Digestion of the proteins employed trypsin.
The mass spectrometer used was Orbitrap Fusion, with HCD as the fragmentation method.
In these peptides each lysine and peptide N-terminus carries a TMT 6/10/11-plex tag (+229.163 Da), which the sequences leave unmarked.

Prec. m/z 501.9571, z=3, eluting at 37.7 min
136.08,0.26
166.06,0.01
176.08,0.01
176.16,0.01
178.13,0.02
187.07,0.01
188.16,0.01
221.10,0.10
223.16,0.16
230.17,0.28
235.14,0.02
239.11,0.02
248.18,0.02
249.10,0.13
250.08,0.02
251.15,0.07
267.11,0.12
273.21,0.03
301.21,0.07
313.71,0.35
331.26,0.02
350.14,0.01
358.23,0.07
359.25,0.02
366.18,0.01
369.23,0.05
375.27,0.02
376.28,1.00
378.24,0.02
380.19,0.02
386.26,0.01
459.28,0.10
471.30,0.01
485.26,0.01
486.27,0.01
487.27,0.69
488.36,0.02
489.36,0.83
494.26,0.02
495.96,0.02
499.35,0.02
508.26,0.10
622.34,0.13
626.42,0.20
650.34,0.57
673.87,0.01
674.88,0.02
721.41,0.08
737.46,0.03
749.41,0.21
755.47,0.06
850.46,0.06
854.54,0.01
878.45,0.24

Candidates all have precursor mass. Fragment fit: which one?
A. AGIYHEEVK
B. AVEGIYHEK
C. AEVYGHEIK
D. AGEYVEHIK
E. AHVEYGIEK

Select D (AGEYVEHIK). Matched b and y ions by option: 4 for A, 2 for B, 7 for C, 14 for D and 2 for E.

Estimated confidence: secure, 99%
Ions assigned: 136.08 = imm(Y) | 187.07 = int. GE | 223.16 = int. HI-CO | 230.17 = cleaved tag | 239.11 = int. EH-CO | 249.10 = int. EH-H2O | 251.15 = int. HI | 267.11 = int. EH | 273.21 = a1 | 301.21 = b1 | 313.71 = y3^2 | 350.14 = int. GEY | 358.23 = b2 | 359.25 = y1-NH3 | 366.18 = int. VEH | 369.23 = y4-H2O^2 | 376.28 = y1 | 378.24 = y4^2 | 380.19 = int. EHI | 459.28 = a3 | 487.27 = b3 | 489.36 = y2 | 495.96 = precursor-H2O^3 | 508.26 = b7^2 | 622.34 = a4 | 626.42 = y3 | 650.34 = b4 | 721.41 = a5 | 737.46 = y4-H2O | 749.41 = b5 | 755.47 = y4 | 850.46 = a6 | 854.54 = y5 | 878.45 = b6